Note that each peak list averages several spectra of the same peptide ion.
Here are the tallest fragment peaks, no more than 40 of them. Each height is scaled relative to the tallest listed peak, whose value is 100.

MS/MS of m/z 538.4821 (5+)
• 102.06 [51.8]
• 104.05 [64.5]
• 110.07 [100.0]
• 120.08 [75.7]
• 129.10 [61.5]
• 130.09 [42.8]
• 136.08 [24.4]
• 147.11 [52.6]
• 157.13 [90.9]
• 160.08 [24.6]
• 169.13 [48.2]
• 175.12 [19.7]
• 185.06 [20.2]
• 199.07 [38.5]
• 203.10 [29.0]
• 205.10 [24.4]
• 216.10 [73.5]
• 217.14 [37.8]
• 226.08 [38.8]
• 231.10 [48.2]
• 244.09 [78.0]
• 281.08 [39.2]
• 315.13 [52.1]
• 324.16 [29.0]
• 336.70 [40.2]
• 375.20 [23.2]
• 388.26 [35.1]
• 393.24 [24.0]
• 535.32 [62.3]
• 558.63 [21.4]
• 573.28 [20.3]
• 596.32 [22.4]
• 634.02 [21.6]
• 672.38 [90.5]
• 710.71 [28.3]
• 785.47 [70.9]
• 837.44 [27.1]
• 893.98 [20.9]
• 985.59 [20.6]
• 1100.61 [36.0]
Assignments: 147.11: y1; 388.26: y4; 535.32: y5; 672.38: y6; 336.70: y6^2; 785.47: y7; 393.24: y7^2; 985.59: y9; 1100.61: y10; 837.44: y15^2; 558.63: y15^3; 893.98: y16^2; 634.02: y17^3; 710.71: y19^3; 244.09: b2; 315.13: b3; 129.10: y1-18; 130.09: y1-17; 226.08: b2-18; 216.10: a2; 203.10: internal-TE-28; 231.10: internal-TE; 102.06: immonium E; 104.05: immonium M; 110.07: immonium H; 120.08: immonium F
Proposed sequence: NEALMTEILHDHAIDTVIHFAGLK, secure
Mods: none | Calculated mass: 2687.3741 Da | Cleavages seen: 13 of 23 | Protein: UDP-glucose 4-epimerase (galE, P09147) | Location: 61-84 | Species: Escherichia coli | Residues the ladder does not order: N1-E2, L4-M5, T6-E7, H10-I14, T16-V17, A21-L23

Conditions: Sample origin: Escherichia coli. The method of fragmentation was HCD.